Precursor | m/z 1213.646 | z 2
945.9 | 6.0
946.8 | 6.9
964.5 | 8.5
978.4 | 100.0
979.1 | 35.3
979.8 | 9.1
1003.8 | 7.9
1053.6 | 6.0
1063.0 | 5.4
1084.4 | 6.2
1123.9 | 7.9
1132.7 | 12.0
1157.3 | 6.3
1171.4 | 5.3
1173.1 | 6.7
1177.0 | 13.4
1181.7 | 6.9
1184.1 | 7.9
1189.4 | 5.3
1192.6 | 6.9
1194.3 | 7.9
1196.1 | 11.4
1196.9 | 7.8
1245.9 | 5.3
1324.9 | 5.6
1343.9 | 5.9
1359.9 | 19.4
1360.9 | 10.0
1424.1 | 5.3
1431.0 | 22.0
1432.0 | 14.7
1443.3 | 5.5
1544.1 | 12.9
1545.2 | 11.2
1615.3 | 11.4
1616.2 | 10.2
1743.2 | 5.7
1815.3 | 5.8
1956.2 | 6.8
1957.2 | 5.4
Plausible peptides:
1. IEQELAQALANLEEQKQETLK (confidence 99%)
Intensity explained: 39%
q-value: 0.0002
Measured neutral mass: 2425.277 Da
Order not shown by the fragments: E2-E4, L5-A6, E14-K21
Annotation: y8+ at 1003.8; y9+ at 1132.7; y10+ at 1245.9; y11+ at 1359.9; y12+ at 1431.0; y13+ at 1544.1; y14+ at 1615.3; y15+ at 1743.2; y17++ at 964.5; y20++ at 1157.3; b11+ at 1181.7; b13+ at 1424.1; b9-NH3+ at 979.8; y11+ 13C at 1360.9; y12+ 13C at 1432.0; y13+ 13C at 1545.2; y14+ 13C at 1616.2

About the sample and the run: Biological source: Selaginella moellendorffii. Sample details: run type: fraction series; material: green tissue; extract: native protein extract, size exclusion chromatography; fraction: SEC fraction 05. Digestion enzyme: trypsin. Instrument of acquisition: Orbitrap Fusion Lumos. Fragments were measured at unit resolution, so match them within 0.5 m/z.